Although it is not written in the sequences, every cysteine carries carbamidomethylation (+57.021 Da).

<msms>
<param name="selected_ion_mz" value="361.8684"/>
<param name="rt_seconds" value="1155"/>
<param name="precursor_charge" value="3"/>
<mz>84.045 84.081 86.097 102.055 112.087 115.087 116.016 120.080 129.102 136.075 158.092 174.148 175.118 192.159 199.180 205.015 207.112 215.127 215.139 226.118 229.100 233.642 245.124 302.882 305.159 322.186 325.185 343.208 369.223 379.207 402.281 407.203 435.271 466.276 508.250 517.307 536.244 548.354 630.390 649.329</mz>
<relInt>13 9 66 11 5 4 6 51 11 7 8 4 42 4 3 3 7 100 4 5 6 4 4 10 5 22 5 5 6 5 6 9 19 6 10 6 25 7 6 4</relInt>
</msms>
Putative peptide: RSYEIIFR [99%]
Backbone bonds with an ion: 5 of 7; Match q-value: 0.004; Organism: Mus musculus; Neutral mass: 1082.583 Da
Fragment assignments: Imm-E-H2O 84.045; Imm-L/I 86.097; Imm-E 102.055; Imm-R-NH3 112.087; Imm-F 120.080; Imm-Y 136.075; y1-NH3 158.092; y1 175.118; y2-NH3 305.159; y2 322.186; a3 379.207; b3 407.203; y3 435.271; a4 508.250; b4 536.244; y4 548.354; b5 649.329

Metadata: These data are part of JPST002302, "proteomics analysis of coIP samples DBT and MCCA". Sample organism: Mus musculus. Experimental condition: genotype: wild type; treatment: IgG control pull-down. Cleavage enzyme: trypsin. The fragmentation method was HCD, and the measurements were made on Q Exactive.